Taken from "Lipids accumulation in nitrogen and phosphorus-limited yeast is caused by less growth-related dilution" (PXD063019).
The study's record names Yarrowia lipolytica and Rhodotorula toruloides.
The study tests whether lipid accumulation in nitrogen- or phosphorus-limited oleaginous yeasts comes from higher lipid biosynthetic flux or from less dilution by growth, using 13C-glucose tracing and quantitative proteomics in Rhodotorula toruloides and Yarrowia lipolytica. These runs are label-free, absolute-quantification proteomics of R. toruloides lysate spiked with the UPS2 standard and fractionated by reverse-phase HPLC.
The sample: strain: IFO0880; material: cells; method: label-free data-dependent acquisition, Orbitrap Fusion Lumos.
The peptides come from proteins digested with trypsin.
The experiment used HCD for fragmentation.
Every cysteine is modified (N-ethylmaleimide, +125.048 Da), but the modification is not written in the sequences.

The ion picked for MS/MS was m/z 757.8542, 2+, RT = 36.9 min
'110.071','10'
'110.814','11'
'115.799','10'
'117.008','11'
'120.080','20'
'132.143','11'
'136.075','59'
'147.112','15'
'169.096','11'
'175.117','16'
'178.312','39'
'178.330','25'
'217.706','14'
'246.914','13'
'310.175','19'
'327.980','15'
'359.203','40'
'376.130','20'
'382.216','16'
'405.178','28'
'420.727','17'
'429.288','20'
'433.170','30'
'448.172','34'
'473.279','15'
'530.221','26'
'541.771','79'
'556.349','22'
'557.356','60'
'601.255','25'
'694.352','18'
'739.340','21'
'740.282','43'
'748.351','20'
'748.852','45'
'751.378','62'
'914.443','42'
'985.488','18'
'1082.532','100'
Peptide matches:
  (pyro)-QASYPAYGPHTPSR - secure
Modifications: cyclisation to pyroglutamate on the N-terminus | Chemical formula: C68H95N19O21 | Bonds covered: 7 of 13 | Taxon: Rhodotorula toruloides | Stretches of unproven order: Q1-Y4, P9-T11, P12-S13
Identified fragments: 110.071 -> immonium H | 136.075 -> immonium Y | 169.096 -> PA internal | 175.117 -> y1 | 359.203 -> y3 | 405.178 -> a4 | 433.170 -> b4 | 530.221 -> b5 | 541.771 -> y10(2+) | 601.255 -> b6 | 694.352 -> y6 | 748.852 -> precursor-H2O(2+) | 751.378 -> y7 | 914.443 -> y8 | 985.488 -> y9 | 1082.532 -> y10